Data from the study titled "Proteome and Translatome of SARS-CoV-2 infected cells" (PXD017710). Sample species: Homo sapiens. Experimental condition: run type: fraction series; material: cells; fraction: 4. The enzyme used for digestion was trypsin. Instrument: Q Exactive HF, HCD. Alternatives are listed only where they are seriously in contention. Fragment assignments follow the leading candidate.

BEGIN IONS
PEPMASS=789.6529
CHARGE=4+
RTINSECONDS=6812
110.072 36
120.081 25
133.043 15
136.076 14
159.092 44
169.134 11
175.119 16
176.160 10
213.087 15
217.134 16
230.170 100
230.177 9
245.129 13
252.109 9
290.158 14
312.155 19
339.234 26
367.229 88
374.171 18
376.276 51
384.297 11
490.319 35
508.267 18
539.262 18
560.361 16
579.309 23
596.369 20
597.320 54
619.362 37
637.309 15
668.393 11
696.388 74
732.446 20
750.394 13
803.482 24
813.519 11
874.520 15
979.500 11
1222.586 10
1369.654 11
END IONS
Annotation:
ion	m/z
y1+	376.276
y2+	490.319
y3+	619.362
y4+	732.446
y5+	803.482
y6+	874.520
b1+	367.229
b3+	597.320
b4+	696.388
b3-H2O+	579.309
b3-H2O++	290.158
a1+	339.234
a4+	668.393
DP internal	213.087
PF-CO internal	217.134
PF internal	245.129
PVD internal	312.155
PFE internal	374.171
H immonium	110.072
F immonium	120.081
C(cam) immonium	133.043
W immonium	159.092
tag ion	230.170
Matches:
- [TMT6plex]-HTEVPTGTC[Carbamidomethyl]PVDPFEAQWAALENK[TMT6plex] 0.90
Mods: a TMT 6/10/11-plex tag on the N-terminus, carbamidomethylation on C9 and a TMT 6/10/11-plex tag on K24 | Formula: C135[13C]8H217N33[15N]2O43S | Monoisotopic mass: 3154.5799 Da | Mass error: +0.8 ppm | Intensity explained: 78% | Bonds covered: 9 of 23 | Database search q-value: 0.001 | Source protein: Protein numb homolog (NUMB, P49757) | Precursor neutral mass: 3154.582 Da